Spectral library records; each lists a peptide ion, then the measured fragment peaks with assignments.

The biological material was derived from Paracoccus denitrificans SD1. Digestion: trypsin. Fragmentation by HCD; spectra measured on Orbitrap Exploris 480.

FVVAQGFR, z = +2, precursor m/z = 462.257
mz:64.256 ab:2
mz:70.066 ab:5
mz:72.081 ab:75 = Imm-V
mz:73.048 ab:2
mz:74.061 ab:4
mz:75.264 ab:5
mz:84.081 ab:12
mz:86.097 ab:100
mz:91.058 ab:2
mz:97.363 ab:2
mz:101.071 ab:4 = Imm-Q
mz:110.072 ab:2
mz:112.088 ab:2 = Imm-R-NH3
mz:120.081 ab:81 = Imm-F
mz:129.102 ab:15
mz:143.118 ab:6 = VA-CO internal
mz:147.113 ab:4
mz:158.093 ab:3 = y1-NH3
mz:167.055 ab:3
mz:171.113 ab:5 = VA internal
mz:171.149 ab:2 = VV-CO internal
mz:175.119 ab:14 = y1
mz:187.108 ab:2
mz:199.144 ab:2 = VV internal
mz:199.180 ab:16
mz:215.103 ab:2
mz:219.149 ab:86 = a2
mz:227.175 ab:3
mz:247.144 ab:37 = b2
mz:271.668 ab:3
mz:274.187 ab:6
mz:294.181 ab:8
mz:341.018 ab:3
mz:343.197 ab:2
mz:346.211 ab:4 = b3
mz:359.028 ab:30
mz:362.181 ab:3 = y3-NH3
mz:379.209 ab:8 = y3
mz:385.219 ab:2
mz:403.230 ab:2
mz:407.234 ab:2
mz:409.206 ab:3
mz:429.088 ab:14
mz:445.121 ab:2
mz:471.258 ab:5
mz:490.240 ab:3 = y4-NH3
mz:500.248 ab:2
mz:507.267 ab:11 = y4
mz:542.329 ab:2
mz:561.279 ab:2 = y5-NH3
mz:570.323 ab:9
mz:578.304 ab:37 = y5
mz:601.295 ab:8
mz:611.281 ab:2
mz:628.304 ab:2
mz:629.297 ab:3
mz:660.349 ab:2 = y6-NH3
mz:677.372 ab:88 = y6
mz:683.419 ab:3
mz:696.356 ab:12
mz:699.374 ab:2
mz:700.368 ab:8
mz:776.441 ab:6 = y7
mz:809.436 ab:3
Assignment confidence: confident

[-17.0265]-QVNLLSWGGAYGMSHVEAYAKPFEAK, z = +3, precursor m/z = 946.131
mz:200.139 ab:5 = y2-H2O
mz:211.108 ab:6 = b2
mz:218.150 ab:5 = y2
mz:228.134 ab:4 = NL internal
mz:243.109 ab:6
mz:325.150 ab:100 = b3
mz:339.165 ab:5
mz:356.193 ab:3
mz:374.171 ab:4 = PFE internal
mz:410.239 ab:57 = a4
mz:438.234 ab:84 = b4
mz:445.209 ab:4 = PFEA internal
mz:467.225 ab:5
mz:485.236 ab:3
mz:551.319 ab:24 = b5
mz:573.305 ab:4 = y5-H2O
mz:591.313 ab:41 = y5
mz:620.342 ab:10 = b6-H2O
mz:638.350 ab:10 = b6
mz:719.413 ab:8 = y6
mz:739.378 ab:4
mz:790.448 ab:6 = y7
mz:806.421 ab:5 = b7-H2O
mz:832.907 ab:8 = y15++
mz:844.439 ab:9
mz:860.372 ab:4
mz:914.439 ab:11 = y16++
mz:925.352 ab:4
mz:937.483 ab:5
mz:949.956 ab:5 = y17++
mz:953.510 ab:6 = y8
mz:978.466 ab:13 = y18++
mz:1006.982 ab:51 = y19++
mz:1024.544 ab:6 = y9
mz:1038.445 ab:6
mz:1049.533 ab:4
mz:1060.514 ab:15
mz:1100.020 ab:26 = y20++
mz:1100.521 ab:38 = y20++ M+1
mz:1134.512 ab:5
mz:1135.037 ab:5
mz:1143.536 ab:57 = y21++
mz:1151.537 ab:4
mz:1153.584 ab:11 = y10
mz:1173.603 ab:9
mz:1196.612 ab:4
mz:1200.083 ab:17 = y22++
mz:1244.632 ab:9
mz:1252.656 ab:8 = y11
mz:1294.549 ab:4
mz:1389.723 ab:5 = y12
mz:1390.707 ab:5
mz:1406.742 ab:19
mz:1407.744 ab:26
mz:1422.646 ab:4
mz:1476.741 ab:8 = y13
mz:1536.789 ab:4
mz:1568.668 ab:3
mz:1608.740 ab:3
mz:1609.721 ab:4
mz:1664.802 ab:6 = y15
mz:1695.750 ab:7
mz:1696.727 ab:5
mz:1697.758 ab:3
Assignment confidence: confident